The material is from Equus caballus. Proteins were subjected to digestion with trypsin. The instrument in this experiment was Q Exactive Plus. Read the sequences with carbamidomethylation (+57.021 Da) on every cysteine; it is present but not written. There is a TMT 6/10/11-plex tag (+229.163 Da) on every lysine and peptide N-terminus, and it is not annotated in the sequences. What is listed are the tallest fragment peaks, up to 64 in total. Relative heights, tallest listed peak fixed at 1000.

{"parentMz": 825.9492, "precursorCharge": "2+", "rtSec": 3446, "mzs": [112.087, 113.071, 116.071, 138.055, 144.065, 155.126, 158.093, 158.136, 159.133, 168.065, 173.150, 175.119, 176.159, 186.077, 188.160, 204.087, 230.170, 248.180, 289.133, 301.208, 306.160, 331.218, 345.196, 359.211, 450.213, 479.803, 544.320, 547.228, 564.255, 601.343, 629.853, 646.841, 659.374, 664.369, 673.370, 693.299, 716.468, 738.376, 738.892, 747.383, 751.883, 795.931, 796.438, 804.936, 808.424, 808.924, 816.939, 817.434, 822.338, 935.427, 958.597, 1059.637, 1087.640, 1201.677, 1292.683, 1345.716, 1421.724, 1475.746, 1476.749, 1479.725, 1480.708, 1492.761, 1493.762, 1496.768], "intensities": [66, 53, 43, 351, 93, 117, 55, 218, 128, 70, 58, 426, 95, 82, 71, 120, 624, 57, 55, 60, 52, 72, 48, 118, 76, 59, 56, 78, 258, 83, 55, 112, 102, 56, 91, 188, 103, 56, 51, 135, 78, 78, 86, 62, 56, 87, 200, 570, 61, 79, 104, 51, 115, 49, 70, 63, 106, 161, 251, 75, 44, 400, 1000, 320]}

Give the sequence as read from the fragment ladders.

Precursor: m/z 825.9492; charge: 2+; neutral mass: 1649.884 Da.

y series, read from the C-terminus, beginning at water plus a proton (19.018):
y1 175.119: +156.101 = R
y2 306.160: +131.041 = M
y4 450.213: +144.053 = perhaps G + S (order unknown)
y5 564.255: +114.042 = N
y6 693.299: +129.044 = E
y7 822.338: +129.039 = E
y8 935.427: +113.089 = L/I
y9 1292.683: +357.256 = K(+229.16)
What remains between the final y ion and the whole peptide (MH+)? 358.21 = E with the terminal +229.16

From a start of one proton (1.007), the b ions read from the N-terminal end:
b1 359.211: +358.204 = E with the terminal +229.16
b2 716.468: +357.257 = K(+229.16)
b4 958.597: +242.129 = perhaps E + L/I (order unknown)
b5 1087.640: +129.043 = E
b6 1201.677: +114.037 = N
b8 1345.716: +144.039 = perhaps G + S (order unknown)
MH+ - H2O - last b ion: 287.16 = a gap that this step does not resolve

These steps get as far as EKLEEN[gap 144.039]MR, leaving the gaps open. Each L may be isoleucine.

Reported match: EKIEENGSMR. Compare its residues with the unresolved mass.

144.039 Da is GS, whose residues add up to 144.053.
The peptide's calculated mass is 1649.881 Da.

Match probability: 99%
Annotated peaks: 175.12 = y(1), 306.16 = y(2), 450.21 = y(4), 564.26 = y(5), 693.30 = y(6), 822.34 = y(7), 935.43 = y(8), 1292.68 = y(9), 646.84 = y(9)²⁺, 359.21 = b(1), 716.47 = b(2), 958.60 = b(4), 1087.64 = b(5), 544.32 = b(5)²⁺, 1201.68 = b(6), 601.34 = b(6)²⁺, 629.85 = b(7)²⁺, 1345.72 = b(8), 673.37 = b(8)²⁺, 738.89 = b(9)²⁺, 158.09 = y(1)-NH3, 289.13 = y(2)-NH3, 547.23 = y(5)-NH3, 664.37 = b(8)-H2O²⁺, 331.22 = a(1), 1059.64 = a(5), 816.94 = p-H2O²⁺, 817.43 = p-NH3²⁺, 112.09 = R-NH3 immonium, 230.17 = whole tag